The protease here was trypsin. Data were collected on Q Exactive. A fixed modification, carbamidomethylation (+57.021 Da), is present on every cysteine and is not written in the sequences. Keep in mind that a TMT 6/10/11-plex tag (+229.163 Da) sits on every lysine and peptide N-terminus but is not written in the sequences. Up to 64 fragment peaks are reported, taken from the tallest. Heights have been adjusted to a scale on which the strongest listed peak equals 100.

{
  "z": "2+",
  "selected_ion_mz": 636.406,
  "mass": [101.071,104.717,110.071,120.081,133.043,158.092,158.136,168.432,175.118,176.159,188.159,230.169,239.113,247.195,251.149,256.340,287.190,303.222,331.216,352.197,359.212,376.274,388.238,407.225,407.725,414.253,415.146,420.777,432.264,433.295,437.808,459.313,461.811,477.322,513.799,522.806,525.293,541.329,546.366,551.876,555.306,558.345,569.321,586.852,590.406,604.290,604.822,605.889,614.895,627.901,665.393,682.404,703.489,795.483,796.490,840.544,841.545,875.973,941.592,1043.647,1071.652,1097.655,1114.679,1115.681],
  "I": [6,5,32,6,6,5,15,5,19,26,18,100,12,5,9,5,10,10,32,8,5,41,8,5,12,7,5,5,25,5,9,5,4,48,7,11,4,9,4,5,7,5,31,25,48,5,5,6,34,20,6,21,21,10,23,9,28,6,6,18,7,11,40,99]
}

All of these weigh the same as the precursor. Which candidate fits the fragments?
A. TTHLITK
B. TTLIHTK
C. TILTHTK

A; TTHLITK. Per candidate, the matched b and y ions number 12 for A, 8 for B and 5 for C.

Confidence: firm
Fragment ions: 376.274 -> y1 | 477.322 -> y2 | 590.406 -> y3 | 703.489 -> y4 | 840.544 -> y5 | 420.777 -> y5^2 | 941.592 -> y6 | 331.216 -> b1 | 432.264 -> b2 | 569.321 -> b3 | 682.404 -> b4 | 795.483 -> b5 | 459.313 -> y2-H2O | 414.253 -> b2-H2O | 303.222 -> a1 | 541.329 -> a3 | 352.197 -> THL internal | 110.071 -> H immonium | 230.169 -> whole tag